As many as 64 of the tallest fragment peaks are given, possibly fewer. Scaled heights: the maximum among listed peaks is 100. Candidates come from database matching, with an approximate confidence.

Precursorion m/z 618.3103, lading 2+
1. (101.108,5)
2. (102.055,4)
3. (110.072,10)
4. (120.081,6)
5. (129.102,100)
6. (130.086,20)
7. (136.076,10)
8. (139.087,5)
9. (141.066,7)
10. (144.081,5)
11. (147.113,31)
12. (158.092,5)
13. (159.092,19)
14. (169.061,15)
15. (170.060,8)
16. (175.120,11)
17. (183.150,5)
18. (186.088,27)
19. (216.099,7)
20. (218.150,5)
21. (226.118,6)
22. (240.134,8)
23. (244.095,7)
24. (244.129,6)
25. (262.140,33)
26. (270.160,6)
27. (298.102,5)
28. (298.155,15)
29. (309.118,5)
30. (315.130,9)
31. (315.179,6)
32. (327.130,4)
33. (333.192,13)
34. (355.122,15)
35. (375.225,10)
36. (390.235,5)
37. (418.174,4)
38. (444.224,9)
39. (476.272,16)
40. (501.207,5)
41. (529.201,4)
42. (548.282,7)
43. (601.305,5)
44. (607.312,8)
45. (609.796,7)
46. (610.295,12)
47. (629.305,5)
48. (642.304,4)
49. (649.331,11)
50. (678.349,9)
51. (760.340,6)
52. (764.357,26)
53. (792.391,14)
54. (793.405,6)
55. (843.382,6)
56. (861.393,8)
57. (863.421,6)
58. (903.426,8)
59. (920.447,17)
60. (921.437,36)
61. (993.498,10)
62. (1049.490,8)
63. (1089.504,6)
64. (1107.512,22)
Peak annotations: 129.102 (y1-H2O) | 921.437 (y8) | 262.140 (y2) | 147.113 (y1) | 1107.512 (y9) | 130.086 (y1-NH3) | 159.092 (immonium W) | 476.272 (y4) | 298.155 (b2-NH3) | 792.391 (y7) | 375.225 (y3) | 444.224 (b3) | 678.349 (y6) | 861.393 (b7) | 903.426 (y8-H2O) | 607.312 (y5) | 609.796 (precursor-NH3^2) | 244.095 (internal-EN) | 216.099 (internal-EN-CO) | 244.129 (y2-H2O) | 843.382 (b7-H2O) | 760.340 (b6) | 1089.504 (b9) | 315.179 (b2) | 629.305 (b5) | 101.108 (a1) | 501.207 (internal-WENA) | 102.055 (immonium E) | 418.174 (internal-NAMT)
Sequences that fit: {"KWENAMTIDK": "99%"}
Modified residues: none | Calculated mass: 1234.6016 Da | Precursor mass error: +3.6 ppm | Share of listed intensity explained: 58% | Bonds covered: 9 of 9 | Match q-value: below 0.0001 | Precursor neutral mass: 1234.606 Da
Probably co-isolated: ANEGVDTSQWK/2 at m/z 617.79, with 186.088 (b2) | 315.130 (b3) | 333.192 (y2) | 548.282 (y4) | 649.331 (y5) | 764.357 (y6) | 863.421 (y7) | 920.447 (y8) | 1049.490 (y9)

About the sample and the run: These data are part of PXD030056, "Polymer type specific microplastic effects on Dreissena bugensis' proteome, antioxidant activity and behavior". The specimen is from Dreissena rostriformis bugensis. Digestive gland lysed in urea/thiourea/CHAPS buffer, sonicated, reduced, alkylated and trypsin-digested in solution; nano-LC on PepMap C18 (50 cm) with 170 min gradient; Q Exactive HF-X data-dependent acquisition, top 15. Peptides were generated by digestion with trypsin. The measurements were made on Q Exactive HF-X.